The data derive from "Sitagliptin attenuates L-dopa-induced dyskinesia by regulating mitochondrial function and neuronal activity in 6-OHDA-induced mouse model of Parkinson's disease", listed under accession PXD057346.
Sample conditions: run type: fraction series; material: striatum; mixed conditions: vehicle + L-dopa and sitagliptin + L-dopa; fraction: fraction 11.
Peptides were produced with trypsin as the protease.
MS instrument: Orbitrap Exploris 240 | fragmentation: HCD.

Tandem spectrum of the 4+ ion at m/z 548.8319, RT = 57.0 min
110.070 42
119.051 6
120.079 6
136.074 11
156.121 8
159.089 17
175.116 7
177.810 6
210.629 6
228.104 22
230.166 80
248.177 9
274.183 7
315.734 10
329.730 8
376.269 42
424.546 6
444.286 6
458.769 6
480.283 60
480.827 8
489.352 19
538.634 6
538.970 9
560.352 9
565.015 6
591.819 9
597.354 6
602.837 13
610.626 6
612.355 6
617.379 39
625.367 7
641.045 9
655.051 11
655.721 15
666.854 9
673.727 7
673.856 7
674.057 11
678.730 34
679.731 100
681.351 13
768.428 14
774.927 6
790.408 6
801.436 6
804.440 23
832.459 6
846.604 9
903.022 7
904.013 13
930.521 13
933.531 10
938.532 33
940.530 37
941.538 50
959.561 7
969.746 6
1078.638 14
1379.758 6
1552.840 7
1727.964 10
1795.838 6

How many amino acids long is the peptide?
Residues: 10.

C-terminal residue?
K, that is, lysine.

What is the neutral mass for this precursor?
From (m/z − 1.00728) × 4 we get 2191.298 Da.

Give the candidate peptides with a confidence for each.
[TMT6plex]-AK[TMT6plex]WDSWNK[TMT6plex]LK[TMT6plex] 0.99

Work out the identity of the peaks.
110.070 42 ?
119.051 6 ?
120.079 6 ?
136.074 11 ?
156.121 8 ?
159.089 17 Imm-W
175.116 7 ?
177.810 6 ?
210.629 6 ?
228.104 22 ?
230.166 80 tag ion
248.177 9 ?
274.183 7 ?
315.734 10 ?
329.730 8 b2 2+
376.269 42 y1
424.546 6 ?
444.286 6 ?
458.769 6 ?
480.283 60 b4 2+
480.827 8 y4 2+
489.352 19 y2
538.634 6 ?
538.970 9 ?
560.352 9 ?
565.015 6 ?
591.819 9 ?
597.354 6 ?
602.837 13 ?
610.626 6 ?
612.355 6 ?
617.379 39 y6 2+
625.367 7 ?
641.045 9 ?
655.051 11 ?
655.721 15 ?
666.854 9 ?
673.727 7 ?
673.856 7 b7 2+
674.057 11 ?
678.730 34 ?
679.731 100 ?
681.351 13 ?
768.428 14 ?
774.927 6 ?
790.408 6 ?
801.436 6 ?
804.440 23 ?
832.459 6 ?
846.604 9 y3
903.022 7 ?
904.013 13 ?
930.521 13 ?
933.531 10 ?
938.532 33 ?
940.530 37 ?
941.538 50 b4-H2O
959.561 7 b4
969.746 6 ?
1078.638 14 ?
1379.758 6 ?
1552.840 7 ?
1727.964 10 ?
1795.838 6 ?